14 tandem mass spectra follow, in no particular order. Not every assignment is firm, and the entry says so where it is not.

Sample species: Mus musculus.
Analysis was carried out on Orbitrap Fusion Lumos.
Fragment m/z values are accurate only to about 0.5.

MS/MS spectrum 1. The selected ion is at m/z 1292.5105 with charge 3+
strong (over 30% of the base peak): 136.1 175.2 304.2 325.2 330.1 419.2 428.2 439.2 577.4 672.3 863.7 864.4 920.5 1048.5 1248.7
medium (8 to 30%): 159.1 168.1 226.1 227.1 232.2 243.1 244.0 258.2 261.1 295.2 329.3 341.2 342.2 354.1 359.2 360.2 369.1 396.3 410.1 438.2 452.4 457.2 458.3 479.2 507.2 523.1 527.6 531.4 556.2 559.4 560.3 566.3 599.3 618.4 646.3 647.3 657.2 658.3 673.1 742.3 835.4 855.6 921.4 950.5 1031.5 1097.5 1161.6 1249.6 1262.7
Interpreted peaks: none made
Candidate: no peptide assigned

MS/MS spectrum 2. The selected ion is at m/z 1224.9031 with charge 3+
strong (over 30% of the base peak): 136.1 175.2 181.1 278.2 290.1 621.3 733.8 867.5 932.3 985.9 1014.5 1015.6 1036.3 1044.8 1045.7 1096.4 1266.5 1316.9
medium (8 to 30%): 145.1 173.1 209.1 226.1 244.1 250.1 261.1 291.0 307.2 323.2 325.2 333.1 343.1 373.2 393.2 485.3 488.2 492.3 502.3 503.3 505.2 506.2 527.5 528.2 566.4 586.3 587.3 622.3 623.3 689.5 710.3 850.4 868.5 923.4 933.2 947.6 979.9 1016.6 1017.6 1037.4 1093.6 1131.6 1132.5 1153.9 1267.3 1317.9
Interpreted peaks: none made
Candidate: unassigned

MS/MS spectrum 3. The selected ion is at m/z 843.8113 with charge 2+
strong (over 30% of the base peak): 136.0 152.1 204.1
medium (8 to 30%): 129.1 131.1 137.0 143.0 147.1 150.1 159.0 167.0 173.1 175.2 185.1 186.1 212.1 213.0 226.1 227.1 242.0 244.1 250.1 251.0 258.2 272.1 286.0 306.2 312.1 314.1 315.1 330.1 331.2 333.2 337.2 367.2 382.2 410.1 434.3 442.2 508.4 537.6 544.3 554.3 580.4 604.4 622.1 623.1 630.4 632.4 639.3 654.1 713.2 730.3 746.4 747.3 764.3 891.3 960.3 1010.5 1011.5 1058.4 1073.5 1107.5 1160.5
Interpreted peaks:
| m/z | ion |
|---|---|
| 129.1 | y1-H2O |
| 131.1 | a2 |
| 147.1 | y1 |
| 159.0 | b2 |
| 204.1 | y2 |
| 212.1 | b3-H2O |
| 315.1 | y3-H2O |
| 333.2 | y3 |
| 434.3 | y4 |
| 632.4 | y6-H3PO4 |
| 713.2 | y6-NH3 |
| 730.3 | y6 |
| 747.3 | y7-H3PO4 |
| 891.3 | y9-H3PO4 |
| 1058.4 | y10-H3PO4 |
Candidate: ASATSLS(+79.97)GSDS(+79.97)ETEGK
Reliability: likely
Runners-up: ASATS(+79.97)LSGSDS(+79.97)ETEGK, long shot
The site of the modification is ambiguous.
Protein match: Cap-specific mRNA (nucleoside-2'-O-)-methyltransferase 1 (Cmtr1, Q9DBC3)

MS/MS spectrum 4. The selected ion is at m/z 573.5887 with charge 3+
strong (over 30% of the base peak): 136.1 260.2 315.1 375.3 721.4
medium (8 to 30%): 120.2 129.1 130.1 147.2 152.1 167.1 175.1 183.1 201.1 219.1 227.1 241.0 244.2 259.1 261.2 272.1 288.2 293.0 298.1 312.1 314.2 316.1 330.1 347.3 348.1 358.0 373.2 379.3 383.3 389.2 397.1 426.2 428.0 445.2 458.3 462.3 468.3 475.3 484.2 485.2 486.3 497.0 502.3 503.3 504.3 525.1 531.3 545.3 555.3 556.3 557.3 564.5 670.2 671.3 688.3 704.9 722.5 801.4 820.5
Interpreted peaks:
| m/z | ion |
|---|---|
| 120.2 | immonium F |
| 129.1 | y1-H2O |
| 130.1 | y1-NH3 |
| 147.2 | y1 |
| 260.2 | y2 |
| 272.1 | b3-H3PO4 |
| 375.3 | y3 |
| 486.3 | y4-NH3 |
| 503.3 | y4 |
| 721.4 | y6 |
| 722.5 | y6 isotope |
| 801.4 | b8-H3PO4 |
| 820.5 | y7 |
Candidate: S(+79.97)DSETEGLVFAQDLK
Reliability: toss-up
Runners-up: SDS(+79.97)ETEGLVFAQDLK, toss-up; SDSET(+79.97)EGLVFAQDLK, long shot
The site of the modification is ambiguous.
Protein match: Band 4.1-like protein 1 (Epb41l1, Q9Z2H5)

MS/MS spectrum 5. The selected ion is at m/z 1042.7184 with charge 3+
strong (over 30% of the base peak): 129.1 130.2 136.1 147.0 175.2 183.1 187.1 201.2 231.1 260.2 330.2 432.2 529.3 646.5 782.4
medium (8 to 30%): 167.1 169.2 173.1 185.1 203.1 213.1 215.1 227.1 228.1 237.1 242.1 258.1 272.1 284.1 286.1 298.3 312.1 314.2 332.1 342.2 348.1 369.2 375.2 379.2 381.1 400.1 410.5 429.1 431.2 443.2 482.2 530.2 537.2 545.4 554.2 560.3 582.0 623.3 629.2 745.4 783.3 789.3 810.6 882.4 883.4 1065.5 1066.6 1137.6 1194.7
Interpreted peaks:
| m/z | ion |
|---|---|
| 129.1 | y1-H2O |
| 147.0 | y1 |
| 173.1 | a2 |
| 183.1 | b2-H2O |
| 201.2 | b2 |
| 242.1 | y2-H2O |
| 260.2 | y2 |
| 312.1 | b3-H2O |
| 330.2 | b3 |
| 375.2 | y3 |
| 431.2 | b4 |
| 432.2 | y4 |
| 545.4 | y5 |
| 560.3 | b5 |
| 646.5 | y6 |
| 745.4 | y7 |
| 882.4 | y8 |
| 1194.7 | y11-NH3 |
Candidate: VTETEDDS(+79.97)DS(+79.97)DSDDDEDDVHVTIGDIK
Reliability: long shot
Runners-up: VTETEDDSDS(+79.97)DS(+79.97)DDDEDDVHVTIGDIK, long shot; VTETEDDS(+79.97)DSDS(+79.97)DDDEDDVHVTIGDIK, long shot
The site of the modification is ambiguous.
Protein match: Pre-mRNA 3'-end-processing factor FIP1 (Fip1l1, Q9D824)

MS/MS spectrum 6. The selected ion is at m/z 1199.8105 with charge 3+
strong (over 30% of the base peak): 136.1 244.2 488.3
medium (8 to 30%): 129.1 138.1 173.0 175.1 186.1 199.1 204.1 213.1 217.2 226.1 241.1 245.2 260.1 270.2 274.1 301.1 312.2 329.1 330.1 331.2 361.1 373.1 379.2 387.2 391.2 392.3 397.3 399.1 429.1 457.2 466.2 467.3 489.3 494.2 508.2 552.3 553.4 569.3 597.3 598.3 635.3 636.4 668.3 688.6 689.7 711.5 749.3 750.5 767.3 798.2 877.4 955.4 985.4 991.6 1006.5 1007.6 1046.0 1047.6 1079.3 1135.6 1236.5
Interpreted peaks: none made
Candidate: none found

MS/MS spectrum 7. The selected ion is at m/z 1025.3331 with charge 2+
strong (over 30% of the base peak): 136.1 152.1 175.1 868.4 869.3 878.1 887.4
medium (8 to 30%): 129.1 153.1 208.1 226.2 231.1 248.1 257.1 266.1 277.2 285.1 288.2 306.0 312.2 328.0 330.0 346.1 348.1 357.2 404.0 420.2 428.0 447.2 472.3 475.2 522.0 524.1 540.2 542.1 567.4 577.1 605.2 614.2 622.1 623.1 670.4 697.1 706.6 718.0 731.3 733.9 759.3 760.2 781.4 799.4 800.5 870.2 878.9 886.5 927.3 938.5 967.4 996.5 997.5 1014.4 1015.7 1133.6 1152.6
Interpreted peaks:
| m/z | ion |
|---|---|
| 175.1 | y1 |
| 231.1 | b2 |
| 288.2 | y2 |
| 328.0 | b3-H2O |
| 346.1 | b3 |
| 357.2 | y3-H3PO4 |
| 447.2 | a4 |
| 472.3 | y4-H3PO4 |
| 475.2 | b4 |
| 622.1 | b5 |
| 731.3 | a6 |
| 759.3 | b6 |
| 887.4 | b7 |
| 967.4 | y14^2 |
Candidate: DDDEFHKS(+79.97)ES(+79.97)EDS(+79.97)IR as its M+1 isotope
Reliability: near certain
Chemical formula: C73H112N21O42P3
Matched intensity: 23%
Bonds covered: 9 of 14
Protein match: Sodium channel protein type 1 subunit alpha (Scn1a, A2APX8)

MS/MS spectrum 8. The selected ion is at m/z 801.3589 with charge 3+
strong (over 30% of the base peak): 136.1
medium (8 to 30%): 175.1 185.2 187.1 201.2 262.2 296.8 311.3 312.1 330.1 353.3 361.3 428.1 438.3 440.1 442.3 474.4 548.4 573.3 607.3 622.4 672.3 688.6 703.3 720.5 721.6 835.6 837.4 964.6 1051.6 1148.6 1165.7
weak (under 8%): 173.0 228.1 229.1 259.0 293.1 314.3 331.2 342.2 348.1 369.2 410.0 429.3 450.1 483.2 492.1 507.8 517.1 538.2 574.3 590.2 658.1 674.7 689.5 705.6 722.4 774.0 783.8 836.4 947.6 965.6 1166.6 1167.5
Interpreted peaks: none made
Candidate: no peptide assigned

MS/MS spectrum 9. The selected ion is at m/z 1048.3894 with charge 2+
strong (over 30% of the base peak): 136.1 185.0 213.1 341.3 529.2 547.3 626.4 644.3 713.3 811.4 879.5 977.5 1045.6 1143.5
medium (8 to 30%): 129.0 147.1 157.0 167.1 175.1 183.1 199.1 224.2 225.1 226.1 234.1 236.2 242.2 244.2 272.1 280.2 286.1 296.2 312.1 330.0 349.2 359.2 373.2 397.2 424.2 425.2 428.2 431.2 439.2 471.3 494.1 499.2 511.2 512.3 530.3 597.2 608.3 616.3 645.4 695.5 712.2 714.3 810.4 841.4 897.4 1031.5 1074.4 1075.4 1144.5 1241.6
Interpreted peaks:
| m/z | ion |
|---|---|
| 147.1 | y1 |
| 234.1 | y2 |
| 286.1 | b3 |
| 349.2 | y3 |
| 373.2 | b4 |
| 547.3 | y5 |
| 616.3 | y6-H3PO4 or a7 |
| 644.3 | b7 |
| 645.4 | b7 isotope |
| 713.3 | y7-H3PO4 |
| 714.3 | y6 |
| 811.4 | y7 |
| 977.5 | y9-H3PO4 |
| 1075.4 | y9 |
Candidate: MGPSSSPIPS(+79.97)PS(+79.97)PS(+79.97)PTDSK
Reliability: toss-up
Runners-up: MGPSSS(+79.97)PIPSPS(+79.97)PS(+79.97)PTDSK, long shot; MGPSSS(+79.97)PIPS(+79.97)PSPS(+79.97)PTDSK, long shot; MGPSSSPIPS(+79.97)PS(+79.97)PSPT(+79.97)DSK, long shot
The site of the modification is ambiguous.
Protein match: Protein kinase C gamma type (Prkcg, P63318)

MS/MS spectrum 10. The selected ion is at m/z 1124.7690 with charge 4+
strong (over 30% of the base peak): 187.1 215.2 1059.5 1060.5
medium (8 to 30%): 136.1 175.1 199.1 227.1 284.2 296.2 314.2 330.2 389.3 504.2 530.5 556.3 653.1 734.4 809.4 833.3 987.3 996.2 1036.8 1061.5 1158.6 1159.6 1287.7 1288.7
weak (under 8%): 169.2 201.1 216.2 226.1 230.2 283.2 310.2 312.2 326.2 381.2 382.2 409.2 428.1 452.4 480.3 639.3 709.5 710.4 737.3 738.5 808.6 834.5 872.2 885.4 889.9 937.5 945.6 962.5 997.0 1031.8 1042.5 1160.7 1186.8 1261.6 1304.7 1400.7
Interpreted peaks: none made
Candidate: unknown

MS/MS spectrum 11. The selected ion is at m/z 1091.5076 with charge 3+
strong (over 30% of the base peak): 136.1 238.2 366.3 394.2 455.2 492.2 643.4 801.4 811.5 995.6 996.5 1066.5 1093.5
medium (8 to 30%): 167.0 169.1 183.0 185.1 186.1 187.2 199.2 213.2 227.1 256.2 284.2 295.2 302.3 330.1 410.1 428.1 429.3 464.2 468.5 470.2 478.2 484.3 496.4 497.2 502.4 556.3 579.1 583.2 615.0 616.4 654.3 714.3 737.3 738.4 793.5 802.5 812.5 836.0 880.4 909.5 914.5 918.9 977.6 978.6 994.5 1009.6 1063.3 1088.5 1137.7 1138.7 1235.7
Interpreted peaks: none made
Candidate: none found

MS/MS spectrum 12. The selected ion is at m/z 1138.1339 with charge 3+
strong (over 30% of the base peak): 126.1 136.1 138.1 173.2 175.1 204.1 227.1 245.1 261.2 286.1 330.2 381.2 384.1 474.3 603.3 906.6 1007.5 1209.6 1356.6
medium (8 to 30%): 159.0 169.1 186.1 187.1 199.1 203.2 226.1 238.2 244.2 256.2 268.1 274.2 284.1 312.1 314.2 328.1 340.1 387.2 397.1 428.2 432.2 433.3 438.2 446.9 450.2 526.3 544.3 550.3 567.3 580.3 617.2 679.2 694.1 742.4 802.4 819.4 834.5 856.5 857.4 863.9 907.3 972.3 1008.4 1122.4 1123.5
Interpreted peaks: none made
Candidate: none found

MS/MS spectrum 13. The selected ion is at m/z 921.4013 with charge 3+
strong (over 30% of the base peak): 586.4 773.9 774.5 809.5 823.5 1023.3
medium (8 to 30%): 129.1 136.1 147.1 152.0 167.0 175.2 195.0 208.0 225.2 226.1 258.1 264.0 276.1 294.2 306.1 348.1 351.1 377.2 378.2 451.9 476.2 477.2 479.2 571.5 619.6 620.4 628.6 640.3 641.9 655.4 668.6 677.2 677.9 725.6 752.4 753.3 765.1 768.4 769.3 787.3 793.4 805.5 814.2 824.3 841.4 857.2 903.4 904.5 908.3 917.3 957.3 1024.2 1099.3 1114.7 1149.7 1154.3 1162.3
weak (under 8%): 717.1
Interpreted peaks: none made
Candidate: no reliable match

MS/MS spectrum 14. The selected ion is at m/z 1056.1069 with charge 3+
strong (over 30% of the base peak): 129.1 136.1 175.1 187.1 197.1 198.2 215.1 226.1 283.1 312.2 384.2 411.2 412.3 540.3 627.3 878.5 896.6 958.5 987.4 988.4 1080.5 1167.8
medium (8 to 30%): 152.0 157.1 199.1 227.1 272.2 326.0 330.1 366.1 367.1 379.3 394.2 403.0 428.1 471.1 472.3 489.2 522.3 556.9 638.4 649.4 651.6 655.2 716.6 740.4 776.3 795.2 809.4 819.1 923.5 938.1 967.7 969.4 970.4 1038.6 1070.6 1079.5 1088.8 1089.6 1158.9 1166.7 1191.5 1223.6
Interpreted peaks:
| m/z | ion |
|---|---|
| 157.1 | y1-H2O or y2^2 |
| 175.1 | y1 |
| 187.1 | a2 |
| 197.1 | b2-H2O |
| 215.1 | b2 |
| 312.2 | y2 |
| 394.2 | y3-NH3 or b4-NH3 |
| 411.2 | y3 or b4 |
| 522.3 | b5-NH3 or y4-H2O |
| 540.3 | y4 |
| 627.3 | y5 |
| 716.6 | b13^2 |
| 740.4 | y6 |
| 809.4 | y7-H3PO4 |
Candidate: LTVPQGT(+79.97)PSVQQDKSDES(+79.97)DSS(+79.97)LSEVHR
Reliability: long shot
Runners-up: LTVPQGTPSVQQDKS(+79.97)DES(+79.97)DSS(+79.97)LSEVHR, long shot; LTVPQGT(+79.97)PSVQQDKS(+79.97)DESDSS(+79.97)LSEVHR, long shot; LTVPQGTPS(+79.97)VQQDKSDES(+79.97)DSS(+79.97)LSEVHR, long shot
The site of the modification is ambiguous.